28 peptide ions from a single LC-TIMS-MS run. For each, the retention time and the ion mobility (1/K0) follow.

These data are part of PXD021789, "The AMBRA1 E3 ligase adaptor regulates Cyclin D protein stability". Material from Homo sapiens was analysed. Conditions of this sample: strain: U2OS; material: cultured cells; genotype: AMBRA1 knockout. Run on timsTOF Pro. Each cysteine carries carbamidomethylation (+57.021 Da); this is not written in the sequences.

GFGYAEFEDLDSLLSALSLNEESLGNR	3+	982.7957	43.6	1.198
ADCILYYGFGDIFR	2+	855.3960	33.4	1.105
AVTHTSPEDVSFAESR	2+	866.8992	12.1	1.077
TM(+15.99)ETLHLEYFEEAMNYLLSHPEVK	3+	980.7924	37.8	1.178
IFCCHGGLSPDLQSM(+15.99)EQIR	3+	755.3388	18.2	0.911
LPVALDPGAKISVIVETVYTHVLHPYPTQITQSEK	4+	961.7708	40.2	1.100
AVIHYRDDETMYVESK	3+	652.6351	13.1	0.904
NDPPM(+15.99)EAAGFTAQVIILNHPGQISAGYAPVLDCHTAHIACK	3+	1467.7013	27.7	1.262
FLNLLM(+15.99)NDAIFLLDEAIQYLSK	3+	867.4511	47.2	1.091
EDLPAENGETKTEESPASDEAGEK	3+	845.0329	9.7	0.946
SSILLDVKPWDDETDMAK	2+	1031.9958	24.7	1.219
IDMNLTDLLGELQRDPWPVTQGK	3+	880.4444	38.0	1.006
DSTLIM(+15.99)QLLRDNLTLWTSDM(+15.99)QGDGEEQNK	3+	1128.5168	38.3	1.080
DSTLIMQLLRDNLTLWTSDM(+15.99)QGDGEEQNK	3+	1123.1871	40.6	1.073
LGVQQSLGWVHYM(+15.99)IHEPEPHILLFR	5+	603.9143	28.8	0.931
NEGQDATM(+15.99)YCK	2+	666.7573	3.2	0.933
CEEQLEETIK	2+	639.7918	11.4	0.961
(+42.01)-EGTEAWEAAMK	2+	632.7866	12.9	0.943
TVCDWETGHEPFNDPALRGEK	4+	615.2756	18.3	0.901
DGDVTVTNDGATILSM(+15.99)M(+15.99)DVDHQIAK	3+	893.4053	20.5	1.077
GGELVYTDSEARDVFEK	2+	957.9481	18.6	1.207
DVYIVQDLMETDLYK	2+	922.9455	32.4	1.142
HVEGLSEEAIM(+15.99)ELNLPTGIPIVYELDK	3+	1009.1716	38.2	1.046
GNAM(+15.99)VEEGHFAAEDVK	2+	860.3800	11.1	1.146
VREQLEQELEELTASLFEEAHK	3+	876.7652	37.6	1.080
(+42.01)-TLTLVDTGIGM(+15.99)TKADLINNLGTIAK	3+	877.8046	33.9	1.119
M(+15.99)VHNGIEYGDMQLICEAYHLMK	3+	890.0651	30.1	1.146
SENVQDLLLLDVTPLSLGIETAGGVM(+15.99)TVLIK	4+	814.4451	44.1	1.044